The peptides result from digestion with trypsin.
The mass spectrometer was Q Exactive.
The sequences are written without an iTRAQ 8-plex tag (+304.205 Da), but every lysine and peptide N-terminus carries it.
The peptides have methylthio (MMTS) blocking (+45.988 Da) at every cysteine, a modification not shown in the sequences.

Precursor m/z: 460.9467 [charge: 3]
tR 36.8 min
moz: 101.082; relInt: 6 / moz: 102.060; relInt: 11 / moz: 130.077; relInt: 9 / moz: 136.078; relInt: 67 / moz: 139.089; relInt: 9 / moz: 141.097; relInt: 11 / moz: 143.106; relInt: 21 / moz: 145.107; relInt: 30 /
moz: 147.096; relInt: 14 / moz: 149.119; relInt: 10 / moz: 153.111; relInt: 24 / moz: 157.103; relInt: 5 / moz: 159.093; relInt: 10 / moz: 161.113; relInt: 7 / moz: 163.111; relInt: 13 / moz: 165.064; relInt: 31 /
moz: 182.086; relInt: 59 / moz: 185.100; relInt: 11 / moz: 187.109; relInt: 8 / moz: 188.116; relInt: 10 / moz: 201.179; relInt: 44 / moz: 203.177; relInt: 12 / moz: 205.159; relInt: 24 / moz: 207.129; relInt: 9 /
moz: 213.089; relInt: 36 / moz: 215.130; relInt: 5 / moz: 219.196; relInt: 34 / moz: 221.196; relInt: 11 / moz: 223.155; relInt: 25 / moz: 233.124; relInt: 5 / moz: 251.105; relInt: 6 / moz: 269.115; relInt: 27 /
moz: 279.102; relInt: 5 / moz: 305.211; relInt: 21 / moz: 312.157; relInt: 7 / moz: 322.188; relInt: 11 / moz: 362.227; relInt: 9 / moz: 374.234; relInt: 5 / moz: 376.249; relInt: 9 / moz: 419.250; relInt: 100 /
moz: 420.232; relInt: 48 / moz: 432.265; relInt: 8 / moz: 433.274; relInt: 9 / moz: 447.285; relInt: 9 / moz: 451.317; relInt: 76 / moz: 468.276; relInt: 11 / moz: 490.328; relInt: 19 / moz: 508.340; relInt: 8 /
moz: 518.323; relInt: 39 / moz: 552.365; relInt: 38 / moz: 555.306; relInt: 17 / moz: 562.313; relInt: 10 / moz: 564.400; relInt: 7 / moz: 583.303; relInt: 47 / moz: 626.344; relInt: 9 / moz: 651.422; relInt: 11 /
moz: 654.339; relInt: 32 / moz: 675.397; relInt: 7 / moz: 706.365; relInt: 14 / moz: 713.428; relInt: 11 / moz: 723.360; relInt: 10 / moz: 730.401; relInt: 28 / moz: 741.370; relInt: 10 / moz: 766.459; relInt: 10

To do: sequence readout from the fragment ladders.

Precursor: m/z 460.9467; charge: 3+; neutral mass: 1379.818 Da.

The y-ion series, read from the C-terminus, with a start of 19.018 (water plus a proton):
y1 451.317: +432.299 = K(+304.21)
y2 552.365: +101.048 = T
y4 766.459: +214.094 = possibly D + V (order not shown)
End of the y ladder to MH+: 614.37 = residues not identified by this step

b ladder from the N-terminus, baseline proton = 1.007:
b1 419.250: +418.243 = N with the terminal +304.21
b2 518.323: +99.073 = V
b4 730.401: +212.078 = possibly D + P (order not shown)
Gap from the last b ion to MH+ - H2O: 632.41 = residues not identified by this step

The complement of y 766.459 lies 97.05 from b 518.323: P
The complement of y 766.459 lies 115.03 from b 730.401: D
The complement of y 552.365 lies 99.07 from b 730.401: V

Match = NVPDVTK, mass (calc.) = 1379.823 Da.

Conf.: 99%
Annotated peaks: 451.32: y1; 552.37: y2; 766.46: y4; 419.25: b1; 518.32: b2; 730.40: b4; 490.33: a2; 312.16: internal VPD; 305.21: intact tag